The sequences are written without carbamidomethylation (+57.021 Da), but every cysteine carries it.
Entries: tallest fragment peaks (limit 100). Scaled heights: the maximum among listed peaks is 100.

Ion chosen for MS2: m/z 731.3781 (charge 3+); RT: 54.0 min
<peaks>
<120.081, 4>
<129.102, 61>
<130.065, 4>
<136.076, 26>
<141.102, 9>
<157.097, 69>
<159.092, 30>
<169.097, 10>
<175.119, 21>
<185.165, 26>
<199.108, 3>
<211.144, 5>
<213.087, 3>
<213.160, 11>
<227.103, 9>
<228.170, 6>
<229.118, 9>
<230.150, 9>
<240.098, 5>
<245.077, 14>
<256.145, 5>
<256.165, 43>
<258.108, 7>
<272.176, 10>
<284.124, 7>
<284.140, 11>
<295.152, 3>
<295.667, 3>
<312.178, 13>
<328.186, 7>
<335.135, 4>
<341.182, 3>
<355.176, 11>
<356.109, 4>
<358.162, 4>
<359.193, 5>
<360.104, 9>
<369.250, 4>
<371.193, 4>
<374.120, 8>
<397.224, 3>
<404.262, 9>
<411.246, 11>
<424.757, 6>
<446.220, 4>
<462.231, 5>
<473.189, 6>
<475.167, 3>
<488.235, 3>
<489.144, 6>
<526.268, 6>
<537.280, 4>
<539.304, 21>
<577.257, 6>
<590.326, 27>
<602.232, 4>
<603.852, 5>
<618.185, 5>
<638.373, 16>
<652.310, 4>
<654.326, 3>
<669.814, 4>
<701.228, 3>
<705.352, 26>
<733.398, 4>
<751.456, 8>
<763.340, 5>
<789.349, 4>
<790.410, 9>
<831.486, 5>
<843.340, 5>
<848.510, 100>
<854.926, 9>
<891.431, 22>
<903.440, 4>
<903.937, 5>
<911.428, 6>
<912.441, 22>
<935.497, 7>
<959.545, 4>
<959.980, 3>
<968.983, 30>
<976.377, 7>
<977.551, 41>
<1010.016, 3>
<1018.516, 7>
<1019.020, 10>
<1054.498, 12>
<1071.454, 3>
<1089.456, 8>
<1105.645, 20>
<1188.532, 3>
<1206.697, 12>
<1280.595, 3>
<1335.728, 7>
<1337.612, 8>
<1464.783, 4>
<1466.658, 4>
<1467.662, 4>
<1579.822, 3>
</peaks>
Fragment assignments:
y1+ 175.119
y2+ 312.178
y3+ 411.246
y4+ 539.304
y5+ 638.373
y6+ 751.456
y7+ 848.510
y7++ 424.757
y8+ 977.551
y9+ 1105.645
y10+ 1206.697
y10++ 603.852
y11+ 1335.728
y12+ 1464.783
y13++ 790.410
y14++ 854.926
y15++ 912.441
y16++ 968.983
y17++ 1018.516
b1+ 157.097
b2+ 256.165
b3+ 369.250
y2-NH3+ 295.152
y7-NH3+ 831.486
y8-H2O+ 959.545
y15-H2O++ 903.440
y15-NH3++ 903.937
y16-H2O++ 959.980
a1+ 129.102
a2+ 228.170
internal-VL-CO 185.165
internal-EP-CO 199.108
internal-PL 211.144
internal-VL 213.160
internal-EP 227.103
internal-LD 229.118
internal-TK 230.150
internal-DE 245.077
internal-VLD 328.186
internal-ETK-H2O 341.182
internal-EDE-H2O 356.109
internal-LDE 358.162
internal-ETK 359.193
internal-DED 360.104
internal-EDE 374.120
internal-LDED 473.189
internal-DEET 475.167
internal-EETK 488.235
internal-DEDE 489.144
y17++ isotope 1019.020
Assignment: (carb)-LVLDEDEETKEPLVQVHR
How sure: 99%
Runners-up: -
Molecular formula: C94H154N26O34 | Precursor mass error: +0.2 ppm | Explained intensity: 66% | Species: Homo sapiens | Measured neutral mass: 2191.112 Da | Residues whose order the peaks leave open: none

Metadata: The sample analysed here came from Homo sapiens. Sample conditions: clinical group: histologically normal; time: adult; material: CD4+ T cells; extract: basic reversed-phase peptide fractionation; method: basic reversed-phase fractionation, LTQ Orbitrap Elite; fraction: 16. For digestion, trypsin was used. How were the ions fragmented? By HCD.